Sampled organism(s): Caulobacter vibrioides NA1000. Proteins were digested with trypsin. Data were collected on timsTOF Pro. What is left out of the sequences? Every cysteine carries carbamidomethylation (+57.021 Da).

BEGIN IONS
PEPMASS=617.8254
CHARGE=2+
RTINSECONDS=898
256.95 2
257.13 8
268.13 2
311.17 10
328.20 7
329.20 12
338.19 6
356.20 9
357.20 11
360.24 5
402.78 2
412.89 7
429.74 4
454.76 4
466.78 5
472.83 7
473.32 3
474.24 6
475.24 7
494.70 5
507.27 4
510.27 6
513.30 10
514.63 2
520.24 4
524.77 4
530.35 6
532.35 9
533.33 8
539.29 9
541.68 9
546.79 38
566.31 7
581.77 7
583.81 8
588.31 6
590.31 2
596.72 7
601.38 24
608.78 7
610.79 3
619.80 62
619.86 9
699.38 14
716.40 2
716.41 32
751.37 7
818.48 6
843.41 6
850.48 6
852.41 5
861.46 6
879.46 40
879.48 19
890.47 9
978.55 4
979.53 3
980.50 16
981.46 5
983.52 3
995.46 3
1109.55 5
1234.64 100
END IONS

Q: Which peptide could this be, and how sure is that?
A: AANVYDAGIRGK
Reliability: 99%
Other contenders: none in contention

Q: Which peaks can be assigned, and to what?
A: 879.46 y(8), 546.79 y(10)²⁺, 716.41 y(7), 601.38 y(6), 699.38 y(7)-NH3, 257.13 b(3), 861.46 y(8)-H2O, 530.35 y(5), 360.24 y(3), 978.55 y(9), 507.27 b(10)-H2O²⁺, 473.32 y(4)